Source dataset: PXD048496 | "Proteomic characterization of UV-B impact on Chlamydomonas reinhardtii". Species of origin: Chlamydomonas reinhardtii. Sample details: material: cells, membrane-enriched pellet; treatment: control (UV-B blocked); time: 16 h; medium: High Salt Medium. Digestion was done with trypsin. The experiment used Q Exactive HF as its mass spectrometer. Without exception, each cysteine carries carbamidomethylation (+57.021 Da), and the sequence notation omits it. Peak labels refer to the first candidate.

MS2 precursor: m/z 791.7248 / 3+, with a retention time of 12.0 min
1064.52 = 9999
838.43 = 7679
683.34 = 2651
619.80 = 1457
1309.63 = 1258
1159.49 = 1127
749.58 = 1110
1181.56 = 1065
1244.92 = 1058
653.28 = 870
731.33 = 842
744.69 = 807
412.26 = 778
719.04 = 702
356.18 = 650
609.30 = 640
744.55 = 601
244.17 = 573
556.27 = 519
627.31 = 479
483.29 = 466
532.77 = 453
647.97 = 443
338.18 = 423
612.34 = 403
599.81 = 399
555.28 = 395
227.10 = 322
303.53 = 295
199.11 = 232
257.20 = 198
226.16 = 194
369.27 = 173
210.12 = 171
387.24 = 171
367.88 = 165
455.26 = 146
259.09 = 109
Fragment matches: 1064.52 y10; 838.43 y8; 683.34 int. PKEEAQ; 1309.63 b12; 412.26 y4; 609.30 b6-18; 244.17 y2; 627.31 b6; 483.29 y5; 532.77 y10(2+); 338.18 b3-18; 612.34 y6; 227.10 int. EP; 199.11 int. EP-28; 226.16 y2-18; 210.12 b2-18; 259.09 int. EE
Best candidate: [Formyl]-AKQAAEPKEEAQPEPEEAPAPK [35%]
Measured neutral mass: 2372.153 Da